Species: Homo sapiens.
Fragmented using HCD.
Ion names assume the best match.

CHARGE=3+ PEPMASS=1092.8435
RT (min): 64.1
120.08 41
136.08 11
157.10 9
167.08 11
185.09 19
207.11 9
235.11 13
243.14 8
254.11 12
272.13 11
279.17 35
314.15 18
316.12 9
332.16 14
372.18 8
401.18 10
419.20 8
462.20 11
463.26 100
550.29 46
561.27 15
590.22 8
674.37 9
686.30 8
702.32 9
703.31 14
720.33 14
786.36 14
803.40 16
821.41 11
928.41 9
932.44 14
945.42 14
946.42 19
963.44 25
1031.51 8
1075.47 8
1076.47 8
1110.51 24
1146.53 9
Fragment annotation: {"279.17": "y2 +FL", "463.26": "y4 +PS", "550.29": "y5 +S", "821.41": "y8 +AAE", "720.33": "b7", "963.44": "b9 +GW", "1110.51": "b10 +F", "803.40": "y8-H2O", "590.22": "b6-NH3", "702.32": "b7-H2O", "703.31": "b7-NH3", "945.42": "b9-H2O", "946.42": "b9-NH3", "157.10": "int(PS-CO)", "167.08": "int(PS-H2O)", "185.09": "int(PS)", "207.11": "int(SF-CO)", "235.11": "int(SF)", "243.14": "int(LE)", "254.11": "int(EAA-H2O)", "272.13": "int(EAA)", "314.15": "int(FPS-H2O)", "316.12": "int(DEA)", "332.16": "int(FPS)", "372.18": "int(LEE)", "419.20": "int(SPSF)", "462.20": "int(PSNY)", "561.27": "int(PSNYV)", "120.08": "immonium F", "136.08": "immonium Y"}
Proposed peptide: GSYNGQIGWFPSNYVLEEVDEAAAESPSFL
Confidence in the match: 60%
Measured neutral mass: 3275.509 Da